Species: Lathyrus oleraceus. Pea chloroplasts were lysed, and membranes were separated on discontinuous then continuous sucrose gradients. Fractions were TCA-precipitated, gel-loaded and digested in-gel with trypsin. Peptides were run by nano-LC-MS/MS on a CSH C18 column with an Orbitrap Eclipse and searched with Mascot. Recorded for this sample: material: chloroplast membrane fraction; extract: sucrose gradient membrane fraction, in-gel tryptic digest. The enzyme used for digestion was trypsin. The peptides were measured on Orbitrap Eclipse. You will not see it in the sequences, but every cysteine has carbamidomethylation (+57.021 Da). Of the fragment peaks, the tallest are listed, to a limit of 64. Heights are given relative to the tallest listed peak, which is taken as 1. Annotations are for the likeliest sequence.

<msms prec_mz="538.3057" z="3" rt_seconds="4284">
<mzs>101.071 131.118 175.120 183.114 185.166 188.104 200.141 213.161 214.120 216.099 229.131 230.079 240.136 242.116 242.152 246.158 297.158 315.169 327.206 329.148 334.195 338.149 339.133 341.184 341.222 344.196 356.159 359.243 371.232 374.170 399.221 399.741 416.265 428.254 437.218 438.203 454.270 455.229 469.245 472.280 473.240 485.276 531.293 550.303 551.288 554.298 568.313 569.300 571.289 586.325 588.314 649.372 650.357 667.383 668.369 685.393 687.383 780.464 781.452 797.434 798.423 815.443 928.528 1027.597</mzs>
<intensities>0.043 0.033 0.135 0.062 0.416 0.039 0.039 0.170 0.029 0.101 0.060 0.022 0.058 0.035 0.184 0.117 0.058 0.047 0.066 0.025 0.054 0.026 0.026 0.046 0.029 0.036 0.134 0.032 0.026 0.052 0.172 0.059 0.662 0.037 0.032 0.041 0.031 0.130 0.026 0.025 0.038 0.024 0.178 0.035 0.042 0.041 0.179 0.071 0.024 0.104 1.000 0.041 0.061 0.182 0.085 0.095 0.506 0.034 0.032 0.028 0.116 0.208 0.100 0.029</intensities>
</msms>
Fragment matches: 175.120 (y1 +R); 246.158 (y2 +A); 359.243 (y3 +I); 416.265 (y4 +G); 531.293 (y5 +D); 588.314 (y6 +G); 687.383 (y7 +V); 344.196 (y7++); 815.443 (y8 +Q); 928.528 (y9 +L); 1027.597 (y10 +V); 213.161 (b2 +IV); 327.206 (b3 +N); 428.254 (b4 +T); 485.276 (b5 +G); 586.325 (b6 +T); 685.393 (b7 +V); 229.131 (y2-NH3); 571.289 (y6-NH3); 797.434 (y8-H2O); 798.423 (y8-NH3); 399.221 (y8-H2O++); 568.313 (b6-H2O); 569.300 (b6-NH3); 667.383 (b7-H2O); 668.369 (b7-NH3); 780.464 (b8-H2O); 781.452 (b8-NH3); 185.166 (a2); 188.104 (internal NT-CO); 214.120 (internal VN); 216.099 (internal NT); 230.079 (internal GDG); 242.152 (internal LQ); 297.158 (internal VNT-H2O); 315.169 (internal VNT); 329.148 (internal VGDG); 341.222 (internal VLQ); 371.232 (internal GTVL); 374.170 (internal NTGT); 101.071 (Q immonium)
Suggested sequence: IVNTGTVLQVGDGIAR, probability 99%
PTMs: none | Molecular formula: C69H121N21O23 | Bonds covered: 14 of 15 | Protein: ATP synthase subunit alpha, chloroplastic (atpA, P08215) | Location: 26-41 | Organism: Pisum sativum | Precursor neutral mass: 1611.895 Da